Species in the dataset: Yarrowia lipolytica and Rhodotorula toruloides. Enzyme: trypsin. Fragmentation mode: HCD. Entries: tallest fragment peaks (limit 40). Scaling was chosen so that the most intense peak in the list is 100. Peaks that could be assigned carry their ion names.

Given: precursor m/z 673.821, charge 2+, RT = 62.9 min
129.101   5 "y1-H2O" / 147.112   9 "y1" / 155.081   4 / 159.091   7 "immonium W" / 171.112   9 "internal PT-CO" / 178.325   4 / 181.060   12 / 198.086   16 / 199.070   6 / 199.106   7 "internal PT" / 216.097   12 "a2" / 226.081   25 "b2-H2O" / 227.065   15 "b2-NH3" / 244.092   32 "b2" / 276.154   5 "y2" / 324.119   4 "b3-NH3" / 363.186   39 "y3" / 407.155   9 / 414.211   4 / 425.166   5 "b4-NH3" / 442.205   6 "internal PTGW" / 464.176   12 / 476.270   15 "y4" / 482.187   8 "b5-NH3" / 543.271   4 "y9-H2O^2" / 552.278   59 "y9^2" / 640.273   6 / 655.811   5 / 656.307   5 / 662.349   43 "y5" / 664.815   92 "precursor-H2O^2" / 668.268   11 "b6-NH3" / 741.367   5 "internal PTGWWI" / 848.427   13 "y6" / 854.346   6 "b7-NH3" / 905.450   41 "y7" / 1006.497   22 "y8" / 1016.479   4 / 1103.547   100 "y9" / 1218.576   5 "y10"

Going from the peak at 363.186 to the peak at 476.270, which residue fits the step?
Gap of 113.084 observed, consistent with residue mass 113.084 for leucine or isoleucine (L/I).

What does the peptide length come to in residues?
Residue count: 11.

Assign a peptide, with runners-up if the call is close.
QDPTGWWISEK, 99%

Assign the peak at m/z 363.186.
The m/z 363.186 peak is y3, meaning the last 3 residues (SEK), charge 1+.

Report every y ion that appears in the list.
y1, y2, y3, y4, y5, y6, y7, y8, y9 and y10.

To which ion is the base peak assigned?
Peak at m/z 1103.547, assigned y9: the last 9 residues (PTGWWISEK), charge 1+.